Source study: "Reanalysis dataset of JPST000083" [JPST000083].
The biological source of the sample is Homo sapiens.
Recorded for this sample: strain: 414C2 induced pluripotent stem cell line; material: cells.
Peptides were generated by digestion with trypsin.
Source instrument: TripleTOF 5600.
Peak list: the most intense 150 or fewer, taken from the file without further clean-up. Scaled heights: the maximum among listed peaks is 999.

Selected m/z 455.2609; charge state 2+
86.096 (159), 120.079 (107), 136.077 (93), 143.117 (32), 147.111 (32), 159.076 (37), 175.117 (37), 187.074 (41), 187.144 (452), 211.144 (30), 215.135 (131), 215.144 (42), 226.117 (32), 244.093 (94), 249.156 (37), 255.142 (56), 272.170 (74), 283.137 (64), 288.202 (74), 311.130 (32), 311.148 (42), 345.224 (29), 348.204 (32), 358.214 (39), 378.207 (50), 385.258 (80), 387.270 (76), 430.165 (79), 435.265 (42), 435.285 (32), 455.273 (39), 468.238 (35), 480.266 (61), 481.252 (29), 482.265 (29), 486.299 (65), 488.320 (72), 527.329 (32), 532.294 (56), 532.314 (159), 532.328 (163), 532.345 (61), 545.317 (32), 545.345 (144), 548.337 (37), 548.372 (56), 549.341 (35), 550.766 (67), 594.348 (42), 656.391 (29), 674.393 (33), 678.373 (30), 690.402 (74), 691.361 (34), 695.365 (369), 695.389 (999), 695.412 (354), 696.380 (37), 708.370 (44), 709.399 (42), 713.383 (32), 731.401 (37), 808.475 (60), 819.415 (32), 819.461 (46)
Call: TLYFLPR
Reliability: high, 99%
Calculated mass: 908.5120 Da | Explained intensity: 46% | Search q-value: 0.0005 | Source protein: DNA polymerase alpha catalytic subunit (POLA1, P09884) | Protein positions: 386-392 | Organism: Homo sapiens | Stretches of unproven order: none
Fragment ions:
175.12,y1
272.17,y2
385.26,y3
532.33,y4
695.39,y5
348.20,y5++
808.48,y6
215.14,b2
378.21,b3
255.14,y2-NH3
678.37,y5-NH3
187.14,a2
211.14,int LP
358.21,int FLP
86.10,imm. L/I
120.08,imm. F
136.08,imm. Y